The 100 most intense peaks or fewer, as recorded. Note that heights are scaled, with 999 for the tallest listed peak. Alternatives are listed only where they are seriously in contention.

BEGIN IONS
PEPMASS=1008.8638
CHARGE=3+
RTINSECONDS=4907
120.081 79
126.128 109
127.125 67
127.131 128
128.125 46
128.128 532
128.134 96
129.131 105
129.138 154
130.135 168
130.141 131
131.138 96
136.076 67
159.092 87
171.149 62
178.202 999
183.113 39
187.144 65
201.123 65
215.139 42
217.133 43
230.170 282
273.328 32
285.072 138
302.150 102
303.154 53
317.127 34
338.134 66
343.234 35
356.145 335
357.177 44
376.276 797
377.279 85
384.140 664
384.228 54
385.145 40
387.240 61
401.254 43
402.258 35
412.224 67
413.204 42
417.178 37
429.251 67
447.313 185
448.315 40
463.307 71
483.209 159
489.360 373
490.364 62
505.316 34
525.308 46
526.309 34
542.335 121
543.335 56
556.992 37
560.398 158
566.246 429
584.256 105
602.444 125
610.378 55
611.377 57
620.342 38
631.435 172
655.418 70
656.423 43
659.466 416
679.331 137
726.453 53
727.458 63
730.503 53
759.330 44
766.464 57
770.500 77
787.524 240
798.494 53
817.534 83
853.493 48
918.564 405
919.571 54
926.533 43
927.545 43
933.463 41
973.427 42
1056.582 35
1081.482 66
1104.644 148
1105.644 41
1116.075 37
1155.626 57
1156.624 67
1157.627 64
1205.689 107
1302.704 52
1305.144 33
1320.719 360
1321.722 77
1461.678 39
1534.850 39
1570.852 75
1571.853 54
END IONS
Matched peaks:
376.28 → y1
128.13 → tag reporter
230.17 → tag ion
447.31 → y2
631.44 → y4
130.14 → tag reporter
560.40 → y3
129.14 → tag reporter
130.14 → tag reporter
127.13 → tag reporter
126.13 → tag reporter
129.13 → tag reporter
131.14 → tag reporter
128.13 → tag reporter
159.09 → imm(W)
377.28 → y1 iso1
817.53 → y6
120.08 → imm(F)
136.08 → imm(Y)
127.13 → tag reporter
730.50 → y5
128.13 → tag reporter
759.33 → b7
973.43 → b9
448.32 → y2 iso1
Rank 1: AGWSLEDVDLFEINEAYAALSVAIAK(tmt)
Estimated confidence: probable
Calculated mass: 3023.5695 Da; Matched intensity: 32%; Bonds covered: 8 of 25; Taxon: Mus musculus; Precursor neutral mass: 3023.570 Da

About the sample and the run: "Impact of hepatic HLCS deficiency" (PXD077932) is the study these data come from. Species sampled: Mus musculus. Sample details: run type: fraction series; material: liver; genotype: Hlcs floxed; time: 24 h fasted; tmt mix: eGFP-injected control and iCre-injected Hlcs liver knockout; fraction: 7. Proteins were proteolysed with trypsin. Setup: Orbitrap Fusion Lumos, HCD.